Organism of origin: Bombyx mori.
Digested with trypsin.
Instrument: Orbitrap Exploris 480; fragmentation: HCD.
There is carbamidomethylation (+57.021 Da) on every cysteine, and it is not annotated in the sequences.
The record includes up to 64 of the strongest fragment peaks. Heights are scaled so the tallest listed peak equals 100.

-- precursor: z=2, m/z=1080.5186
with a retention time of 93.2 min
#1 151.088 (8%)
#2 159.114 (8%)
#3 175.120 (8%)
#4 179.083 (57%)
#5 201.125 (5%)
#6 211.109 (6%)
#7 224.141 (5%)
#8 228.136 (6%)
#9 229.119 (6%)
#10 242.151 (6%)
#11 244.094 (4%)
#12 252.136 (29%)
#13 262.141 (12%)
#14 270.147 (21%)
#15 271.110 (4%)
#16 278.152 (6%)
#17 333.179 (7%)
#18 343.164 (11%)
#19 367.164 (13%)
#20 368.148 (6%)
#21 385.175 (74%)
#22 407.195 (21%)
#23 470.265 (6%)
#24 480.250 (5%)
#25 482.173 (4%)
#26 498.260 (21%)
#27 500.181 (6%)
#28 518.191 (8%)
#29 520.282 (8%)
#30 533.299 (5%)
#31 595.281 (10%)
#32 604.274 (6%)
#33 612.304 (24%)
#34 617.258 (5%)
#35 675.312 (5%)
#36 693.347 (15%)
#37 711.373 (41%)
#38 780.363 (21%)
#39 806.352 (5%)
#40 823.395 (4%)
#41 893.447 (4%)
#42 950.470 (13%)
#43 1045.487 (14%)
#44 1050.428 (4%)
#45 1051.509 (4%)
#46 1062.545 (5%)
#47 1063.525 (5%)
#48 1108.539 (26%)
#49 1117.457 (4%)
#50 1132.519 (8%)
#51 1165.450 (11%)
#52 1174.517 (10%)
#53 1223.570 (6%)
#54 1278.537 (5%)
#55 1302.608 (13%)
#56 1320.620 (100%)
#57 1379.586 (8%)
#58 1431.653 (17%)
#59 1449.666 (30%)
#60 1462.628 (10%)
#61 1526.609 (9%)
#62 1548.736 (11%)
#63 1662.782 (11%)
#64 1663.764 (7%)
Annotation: 262.141 (y2); 333.179 (y3); 533.299 (y5); 780.363 (y7); 893.447 (y8); 950.470 (y9); 1051.509 (y10); 1108.539 (y11); 1223.570 (y12); 1320.620 (y13); 1449.666 (y14); 1548.736 (y15); 1662.782 (y16); 270.147 (b2); 385.175 (b3); 498.260 (b4); 612.304 (b5); 711.373 (b6); 675.312 (y6-H2O); 1302.608 (y13-H2O); 1431.653 (y14-H2O); 252.136 (b2-H2O); 367.164 (b3-H2O); 368.148 (b3-NH3); 480.250 (b4-H2O); 595.281 (b5-NH3); 823.395 (b7-NH3); 242.151 (a2); 470.265 (a4); 201.125 (int LS); 228.136 (int LN); 229.119 (int DL); 244.094 (int QD); 343.164 (int DLN)
Shortlist:
#1 [Acetyl]-VQDLNVEPDGTGLSCSLADK	0.80
Observed mass: 2159.023 Da